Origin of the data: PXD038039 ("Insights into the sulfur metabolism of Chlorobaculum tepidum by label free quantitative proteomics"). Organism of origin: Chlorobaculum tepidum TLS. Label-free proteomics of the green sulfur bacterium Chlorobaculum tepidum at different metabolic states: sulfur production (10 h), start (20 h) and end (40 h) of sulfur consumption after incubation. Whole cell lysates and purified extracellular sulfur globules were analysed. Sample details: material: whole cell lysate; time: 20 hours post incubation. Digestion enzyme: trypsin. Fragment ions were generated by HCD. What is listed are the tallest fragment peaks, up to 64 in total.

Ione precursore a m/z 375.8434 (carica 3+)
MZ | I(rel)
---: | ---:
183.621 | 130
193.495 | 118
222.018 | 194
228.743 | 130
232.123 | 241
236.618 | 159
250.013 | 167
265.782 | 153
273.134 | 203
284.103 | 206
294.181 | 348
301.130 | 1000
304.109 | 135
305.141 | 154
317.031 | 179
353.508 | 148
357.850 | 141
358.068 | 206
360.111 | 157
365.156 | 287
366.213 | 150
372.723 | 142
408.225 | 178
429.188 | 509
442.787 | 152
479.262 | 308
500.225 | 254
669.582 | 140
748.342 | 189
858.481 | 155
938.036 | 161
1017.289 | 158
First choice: YHQAM[Oxidation]ANFK 99%
PTMs: oxidation on M5
Molecular formula: C50H72N14O14S
Precursor mass error: +0.9 ppm
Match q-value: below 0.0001
Protein match: Valine--tRNA ligase (valS, Q8KC74)
Location: 643-651
Taxon: Chlorobaculum tepidum
Neutral mass: 1124.508 Da
Order taken from the database: Y1-H2, F8-K9
Annotated peaks:
294.181,y2
408.225,y3
479.262,y4
301.130,b2
429.188,b3
500.225,b4
305.141,y5-NH3 2+
273.134,a2